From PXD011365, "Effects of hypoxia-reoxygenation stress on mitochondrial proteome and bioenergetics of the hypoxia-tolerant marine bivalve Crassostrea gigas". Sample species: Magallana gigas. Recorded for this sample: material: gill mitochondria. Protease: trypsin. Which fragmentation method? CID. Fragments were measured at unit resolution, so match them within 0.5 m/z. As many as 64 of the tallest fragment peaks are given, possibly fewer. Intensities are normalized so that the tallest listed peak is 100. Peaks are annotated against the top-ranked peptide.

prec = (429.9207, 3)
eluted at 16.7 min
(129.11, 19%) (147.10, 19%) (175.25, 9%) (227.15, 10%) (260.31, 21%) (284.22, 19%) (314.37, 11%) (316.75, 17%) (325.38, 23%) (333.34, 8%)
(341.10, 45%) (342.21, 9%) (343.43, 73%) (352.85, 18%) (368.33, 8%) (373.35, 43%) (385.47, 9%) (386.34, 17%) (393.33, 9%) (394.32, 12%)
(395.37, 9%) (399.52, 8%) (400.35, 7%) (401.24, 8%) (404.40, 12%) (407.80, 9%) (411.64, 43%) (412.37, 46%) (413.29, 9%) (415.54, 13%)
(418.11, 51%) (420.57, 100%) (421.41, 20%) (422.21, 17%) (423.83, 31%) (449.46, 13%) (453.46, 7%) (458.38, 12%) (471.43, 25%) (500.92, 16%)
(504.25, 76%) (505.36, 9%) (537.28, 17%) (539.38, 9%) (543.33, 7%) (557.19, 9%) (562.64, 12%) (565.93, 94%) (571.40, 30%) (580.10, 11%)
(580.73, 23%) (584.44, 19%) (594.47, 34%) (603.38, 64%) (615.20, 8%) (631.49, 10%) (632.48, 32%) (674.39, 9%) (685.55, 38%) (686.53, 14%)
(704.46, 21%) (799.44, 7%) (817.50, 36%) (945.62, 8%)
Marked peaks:
ion	m/z
a(1) or y(1)-H2O	129.11
y(1)	147.10
b(2)-NH3	227.15
y(6)²⁺ or y(3)	343.43
b(6)²⁺	352.85
b(3)	373.35
y(8)-H2O²⁺	449.46
y(4)-H2O	453.46
y(8)²⁺	458.38
y(4)	471.43
b(4)	504.25
b(4) isotope	505.36
b(10)-H2O²⁺	562.64
b(10)²⁺	571.40
y(5)	584.44
b(5)	603.38
y(6)	685.55
y(6) isotope	686.53
b(6)	704.46
b(7)-H2O	799.44
b(7)	817.50
b(8)	945.62
Candidate sequences:
* RSEMVTIKPVK, probability 99%
Molecular formula: C56H102N16O16S
Precursor error: +1.7 ppm
Explained intensity: 39%
Cleavages seen: 7 of 10
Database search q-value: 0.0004
Observed mass: 1286.740 Da